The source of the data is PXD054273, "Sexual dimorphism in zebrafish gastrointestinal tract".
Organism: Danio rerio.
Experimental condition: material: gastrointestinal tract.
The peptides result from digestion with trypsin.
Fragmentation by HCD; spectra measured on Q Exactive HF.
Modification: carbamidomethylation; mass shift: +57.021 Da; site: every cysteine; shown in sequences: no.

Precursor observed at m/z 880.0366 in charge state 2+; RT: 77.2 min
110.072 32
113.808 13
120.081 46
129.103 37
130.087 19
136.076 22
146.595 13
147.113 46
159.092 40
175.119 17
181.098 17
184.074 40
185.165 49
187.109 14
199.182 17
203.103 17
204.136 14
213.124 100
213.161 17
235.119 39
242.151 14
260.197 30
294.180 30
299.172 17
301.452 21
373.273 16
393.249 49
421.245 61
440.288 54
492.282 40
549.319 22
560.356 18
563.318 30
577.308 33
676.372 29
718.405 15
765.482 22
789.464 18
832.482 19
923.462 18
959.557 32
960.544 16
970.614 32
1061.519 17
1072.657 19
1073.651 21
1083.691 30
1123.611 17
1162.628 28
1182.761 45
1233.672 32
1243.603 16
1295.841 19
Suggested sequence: AGTPHLVLGLLWQIIK
Confidence: secure
Mods: none; Formula: C85H139N21O19; Calculated monoisotopic mass: 1758.0556 Da; Observed mass: 1758.059 Da
Matched peaks:
m/z 147.11: y1
m/z 260.20: y2
m/z 373.27: y3
m/z 970.61: y8
m/z 1083.69: y9
m/z 1182.76: y10
m/z 1295.84: y11
m/z 765.48: y13^2+
m/z 577.31: b6
m/z 676.37: b7
m/z 789.46: b8
m/z 959.56: b10
m/z 1072.66: b11
m/z 129.10: y1-H2O
m/z 130.09: y1-NH3
m/z 560.36: int. PHLVL
m/z 110.07: imm. H
m/z 159.09: imm. W
m/z 1073.65: b11 isotope